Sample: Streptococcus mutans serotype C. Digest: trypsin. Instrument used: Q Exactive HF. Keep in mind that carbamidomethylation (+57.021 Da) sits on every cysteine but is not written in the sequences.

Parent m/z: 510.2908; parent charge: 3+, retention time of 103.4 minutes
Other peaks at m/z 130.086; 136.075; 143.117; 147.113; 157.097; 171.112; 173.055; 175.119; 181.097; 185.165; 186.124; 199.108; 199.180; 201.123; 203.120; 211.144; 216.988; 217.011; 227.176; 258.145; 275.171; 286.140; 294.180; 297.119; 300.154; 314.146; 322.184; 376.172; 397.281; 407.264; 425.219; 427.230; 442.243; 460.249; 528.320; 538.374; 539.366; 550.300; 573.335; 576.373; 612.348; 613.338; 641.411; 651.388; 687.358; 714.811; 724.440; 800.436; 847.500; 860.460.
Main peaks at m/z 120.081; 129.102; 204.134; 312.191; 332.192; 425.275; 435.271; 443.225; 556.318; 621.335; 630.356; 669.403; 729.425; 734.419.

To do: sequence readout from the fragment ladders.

The precursor at m/z 510.2908, charge 3+, has a neutral mass of 1527.851 Da.

From the C-terminus, the y series, with water plus one proton (19.018) as its origin:
y1 147.113: +128.095 = K
y2 204.134: +57.021 = G
y3 275.171: +71.037 = A
y4 332.192: +57.021 = G
y5 460.249: +128.057 = Q
y6 573.335: +113.086 = L/I
y7 630.356: +57.021 = G
y8 729.425: +99.069 = V
y9 860.460: +131.035 = M
From the last y ion to the whole peptide (MH+): 668.40 = a gap, not read here

b series read N-terminus first; origin at a proton (1.007):
b2 211.144: +210.137 = perhaps L/I + P (order unknown)
b3 312.191: +101.047 = T
b4 425.275: +113.084 = L/I
b6 669.403: +244.128 = perhaps F + P, or L/I + M (order unknown)
b7 800.436: +131.033 = M

These singly charged ions give only part of the sequence: (210.137 Da)TL(244.128 Da)MVGLQGAGK. Mass does not tell L from I, so L stands for either.

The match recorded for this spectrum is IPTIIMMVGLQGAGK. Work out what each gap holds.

210.137 Da is IP, whose residues add up to 210.137.
244.128 Da is IM, whose residues add up to 244.125.
The peptide's calculated mass is 1527.852 Da.

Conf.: almost certain
Labelled peaks:
- y1-H2O, 129.102
- y1-NH3, 130.086
- internal GL-CO, 143.117
- y1, 147.113
- internal VG, 157.097
- internal GL, 171.112
- internal PT-H2O, 181.097
- y2-H2O, 186.124
- internal PT, 199.108
- internal II-CO, 199.180
- y2, 204.134
- b2, 211.144
- internal II, 227.176
- y3-NH3, 258.145
- y3, 275.171
- b3-H2O, 294.180
- b3, 312.191
- internal QGAG, 314.146
- y4, 332.192
- internal IMM, 376.172
- a4, 397.281
- b4-H2O, 407.264
- b4, 425.275
- y5-NH3, 443.225
- y5, 460.249
- internal PTIIM, 556.318
- y6, 573.335
- y7, 630.356
- b6-H2O, 651.388
- b6, 669.403
- internal PTIIMM, 687.358
- y8, 729.425
- b7, 800.436
- y9, 860.460